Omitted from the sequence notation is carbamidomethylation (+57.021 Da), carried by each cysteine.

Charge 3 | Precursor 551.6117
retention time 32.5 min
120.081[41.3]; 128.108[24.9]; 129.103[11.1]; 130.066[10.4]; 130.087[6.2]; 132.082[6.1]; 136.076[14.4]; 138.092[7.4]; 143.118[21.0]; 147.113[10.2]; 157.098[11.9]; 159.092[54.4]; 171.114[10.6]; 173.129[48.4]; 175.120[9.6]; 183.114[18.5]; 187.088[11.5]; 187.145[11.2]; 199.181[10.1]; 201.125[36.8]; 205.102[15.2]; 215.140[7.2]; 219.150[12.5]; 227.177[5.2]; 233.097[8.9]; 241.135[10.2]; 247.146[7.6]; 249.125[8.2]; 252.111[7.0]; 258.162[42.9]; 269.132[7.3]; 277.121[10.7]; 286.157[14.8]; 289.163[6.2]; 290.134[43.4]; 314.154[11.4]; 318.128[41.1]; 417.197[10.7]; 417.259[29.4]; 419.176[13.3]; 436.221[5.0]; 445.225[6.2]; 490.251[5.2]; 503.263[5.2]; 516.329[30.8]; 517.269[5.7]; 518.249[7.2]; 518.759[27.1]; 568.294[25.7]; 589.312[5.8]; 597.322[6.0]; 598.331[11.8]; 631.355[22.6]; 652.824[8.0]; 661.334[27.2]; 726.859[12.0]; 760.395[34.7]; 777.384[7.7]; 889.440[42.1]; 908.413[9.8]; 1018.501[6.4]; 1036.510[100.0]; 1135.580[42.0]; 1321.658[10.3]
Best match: VTMWVFEEDVGGRK (prob. 99%)
Modified residues: none; Molecular formula: C74H113N19O22S; Theoretical neutral mass: 1651.8028 Da; Cleavages seen: 11 of 13; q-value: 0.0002; Source protein: Glycerol-3-phosphate dehydrogenase [NAD(+)] (GPD1, A0A3Q2HV72); Taxon: Equus caballus; Measured neutral mass: 1651.813 Da; Residues the ladder does not order: G11-R13
Annotated peaks: 1036.510 [y9], 159.092 [immonium W], 173.129 [a2], 290.134 [int MW-CO], 258.162 [int WV-CO], 889.440 [y8], 1135.580 [y10], 120.081 [immonium F], 318.128 [int MW], 201.125 [b2], 760.395 [y7], 516.329 [y5], 417.259 [y4], 661.334 [y11^2+], 518.759 [y9^2+], 568.294 [y10^2+], 631.355 [y6], 183.114 [b2-H2O], 205.102 [int TM-CO], 286.157 [int WV], 419.176 [int TMW], 219.150 [int VF-CO], 726.859 [y12^2+], 157.098 [int VG], 314.154 [b3-H2O], 129.103 [y1-H2O], 277.121 [int FE], 417.197 [int MWV], 1321.658 [y11], 147.113 [y1], 233.097 [int TM], 249.125 [int FE-CO], 652.824 [y11-NH3^2+], 777.384 [y13^2+], 247.146 [int VF], 518.249 [b4], 1018.501 [y9-H2O], 445.225 [y8^2+], 130.087 [y1-NH3], 490.251 [a4], 436.221 [y8-H2O^2+]

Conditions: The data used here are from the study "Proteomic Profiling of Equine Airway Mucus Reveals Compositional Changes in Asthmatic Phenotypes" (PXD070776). Organism(s): Equus caballus. The sample: material: airway mucus from bronchoalveolar lavage fluid; extract: Alcian Blue precipitated mucus pellet, FASP tryptic digest. Digestion enzyme: trypsin. Fragmentation was carried out by HCD, with Q Exactive HF as the instrument.